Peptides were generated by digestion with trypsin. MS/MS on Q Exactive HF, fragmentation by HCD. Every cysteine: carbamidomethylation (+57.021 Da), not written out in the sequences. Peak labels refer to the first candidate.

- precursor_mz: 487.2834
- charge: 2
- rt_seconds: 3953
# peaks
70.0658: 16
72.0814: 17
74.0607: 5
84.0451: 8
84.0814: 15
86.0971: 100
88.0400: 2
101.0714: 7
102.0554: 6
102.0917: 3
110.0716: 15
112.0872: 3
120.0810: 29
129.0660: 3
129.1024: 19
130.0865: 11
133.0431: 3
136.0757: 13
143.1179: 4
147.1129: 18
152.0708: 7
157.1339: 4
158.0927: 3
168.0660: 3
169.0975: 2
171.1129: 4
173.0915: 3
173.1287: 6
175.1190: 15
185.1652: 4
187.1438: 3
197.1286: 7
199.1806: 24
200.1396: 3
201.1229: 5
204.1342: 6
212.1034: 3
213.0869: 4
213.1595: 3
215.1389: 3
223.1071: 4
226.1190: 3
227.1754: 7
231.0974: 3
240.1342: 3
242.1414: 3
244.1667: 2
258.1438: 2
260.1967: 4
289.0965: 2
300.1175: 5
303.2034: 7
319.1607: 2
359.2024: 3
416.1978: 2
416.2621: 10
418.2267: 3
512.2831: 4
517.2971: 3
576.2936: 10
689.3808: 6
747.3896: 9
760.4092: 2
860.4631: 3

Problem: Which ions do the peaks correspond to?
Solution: 72.0814 (imm V), 74.0607 (imm T), 84.0451 (imm E-H2O), 84.0814 (imm K-NH3), 86.0971 (imm L/I), 88.0400 (imm D), 102.0554 (imm E), 129.1024 (y_1-H2O), 130.0865 (y_1-NH3), 147.1129 (y_1), 199.1806 (a_2), 227.1754 (b_2), 303.2034 (y_3), 418.2267 (y_4), 517.2971 (y_5), 747.3896 (y_7), 860.4631 (y_8)

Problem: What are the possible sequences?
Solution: {"ILTEVDGVK": "99%"}

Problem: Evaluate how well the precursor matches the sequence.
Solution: m/z (calc) = 487.2819; error = +3.2 ppm.

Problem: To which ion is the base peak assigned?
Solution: The signal at m/z 86.0971 is annotated imm L/I: the immonium ion of leucine or isoleucine.